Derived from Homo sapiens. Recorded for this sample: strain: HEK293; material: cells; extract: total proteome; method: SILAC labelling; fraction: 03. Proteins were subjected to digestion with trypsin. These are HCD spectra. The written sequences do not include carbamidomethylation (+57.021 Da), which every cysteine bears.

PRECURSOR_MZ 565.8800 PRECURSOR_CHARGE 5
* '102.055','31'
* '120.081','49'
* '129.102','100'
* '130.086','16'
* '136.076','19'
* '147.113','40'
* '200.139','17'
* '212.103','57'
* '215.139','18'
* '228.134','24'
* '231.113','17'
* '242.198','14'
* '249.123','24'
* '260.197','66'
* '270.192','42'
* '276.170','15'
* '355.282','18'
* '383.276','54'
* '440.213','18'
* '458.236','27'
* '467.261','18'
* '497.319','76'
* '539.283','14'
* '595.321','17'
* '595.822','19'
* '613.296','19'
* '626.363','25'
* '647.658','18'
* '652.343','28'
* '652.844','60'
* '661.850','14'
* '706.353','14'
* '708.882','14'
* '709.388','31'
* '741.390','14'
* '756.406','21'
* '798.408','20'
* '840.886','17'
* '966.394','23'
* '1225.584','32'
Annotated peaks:
mz,ion
147.113,y(1) +K
260.197,y(2) +I
756.406,y(6)
1225.584,y(10)
613.296,y(10) 2+
270.192,b(2) +RI
383.276,b(3) +L
497.319,b(4) +N
626.363,b(5) +E
741.390,b(6) +D
798.408,b(7) +G
129.102,y(1)-H2O
130.086,y(1)-NH3
242.198,a(2)
355.282,a(3)
200.139,int(LN-CO)
228.134,int(LN)
276.170,int(FK)
102.055,Imm-E
120.081,Imm-F
Assignment: RILNEDGSPN(deam)LDFKPEDQPHFDIK
Estimated probability: 80%
Could also be: RILNEDGSPNLDFKPEDQPHFDIK as its M+1 isotope (5%)
Protein match: Neudesin (NENF, Q9UMX5) | Protein positions: 146-169 | Observed mass: 2824.364 Da